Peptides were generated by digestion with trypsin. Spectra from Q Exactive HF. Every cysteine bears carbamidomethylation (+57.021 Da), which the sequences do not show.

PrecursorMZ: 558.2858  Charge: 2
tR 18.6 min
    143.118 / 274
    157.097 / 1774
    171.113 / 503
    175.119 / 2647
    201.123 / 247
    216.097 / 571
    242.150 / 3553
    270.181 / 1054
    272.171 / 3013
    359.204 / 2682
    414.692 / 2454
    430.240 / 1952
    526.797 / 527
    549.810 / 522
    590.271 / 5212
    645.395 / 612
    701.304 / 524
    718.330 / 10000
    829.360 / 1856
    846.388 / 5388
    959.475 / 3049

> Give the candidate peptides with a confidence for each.
GVLQQCASPR
Conf.: confident, 99%
Competing matches: none close

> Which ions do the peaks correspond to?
{"y1": 175.119, "y2": 272.171, "y3": 359.204, "y4": 430.240, "y5": 590.271, "y6": 718.330, "y7": 846.388, "y8": 959.475, "b2": 157.097, "b3": 270.181, "y6-NH3": 701.304, "y7-NH3": 829.360, "y7-H2O++": 414.692, "int(LQ)": 242.150}

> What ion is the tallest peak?
m/z 718.330 is labelled y6, which refers to the last 6 residues (QCASPR), charge 1+.

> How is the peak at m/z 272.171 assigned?
m/z 272.171 is due to y2, that is, the last 2 residues (PR), charge 1+.